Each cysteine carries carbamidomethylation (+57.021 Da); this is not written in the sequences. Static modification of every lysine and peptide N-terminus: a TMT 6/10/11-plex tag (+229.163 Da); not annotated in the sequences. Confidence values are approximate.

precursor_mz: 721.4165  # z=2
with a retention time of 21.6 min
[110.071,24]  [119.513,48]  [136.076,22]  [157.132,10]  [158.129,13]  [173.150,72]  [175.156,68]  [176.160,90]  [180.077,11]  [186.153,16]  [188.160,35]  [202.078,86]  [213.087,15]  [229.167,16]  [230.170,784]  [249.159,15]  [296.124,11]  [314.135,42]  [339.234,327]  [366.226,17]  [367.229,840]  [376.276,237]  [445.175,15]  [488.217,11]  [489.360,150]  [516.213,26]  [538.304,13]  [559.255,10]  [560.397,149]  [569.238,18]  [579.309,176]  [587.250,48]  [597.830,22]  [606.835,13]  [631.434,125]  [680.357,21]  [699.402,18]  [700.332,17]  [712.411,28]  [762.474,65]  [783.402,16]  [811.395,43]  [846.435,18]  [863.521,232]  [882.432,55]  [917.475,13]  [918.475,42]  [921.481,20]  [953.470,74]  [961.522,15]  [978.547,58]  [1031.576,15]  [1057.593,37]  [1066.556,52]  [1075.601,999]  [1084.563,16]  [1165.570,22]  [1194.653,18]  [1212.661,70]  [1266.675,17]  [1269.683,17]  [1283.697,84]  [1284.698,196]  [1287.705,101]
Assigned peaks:
376.276 y1 +K
489.360 y2 +I
560.397 y3 +A
631.434 y4 +A
762.474 y5 +M
863.521 y6 +T
978.547 y7 +D
1075.601 y8 +P
538.304 y8(2+)
367.229 b1 +H
579.309 b3 +PD
680.357 b4 +T
811.395 b5 +M
882.432 b6 +A
953.470 b7 +A
1066.556 b8 +I
961.522 y7-NH3
1057.593 y8-H2O
339.234 a1
783.402 a5
712.411 prec-H2O(2+)
213.087 PD internal
296.124 PDT-H2O internal
314.135 PDT internal
445.175 PDTM internal
516.213 PDTMA internal
587.250 PDTMAA internal
110.071 H immonium
230.170 tag ion
Peptide candidates: {"HPDTMAAIK": "confident, 99%"}
Mods: only the fixed ones | Elemental formula: C58[13C]8H110N14[15N]2O17S | Calculated mass: 1440.8165 Da | Cleavages seen: 8 of 8 | Observed mass: 1440.818 Da

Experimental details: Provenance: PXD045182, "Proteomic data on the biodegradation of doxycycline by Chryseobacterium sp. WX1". Sample from Chryseobacterium sp. P567. Experimental condition: strain: WX1; material: cells; time: 24 h; medium: doxycycline degradation medium. Enzyme used for proteolysis: trypsin. Tandem mass spectra were obtained on Orbitrap Exploris 480 by means of HCD fragmentation.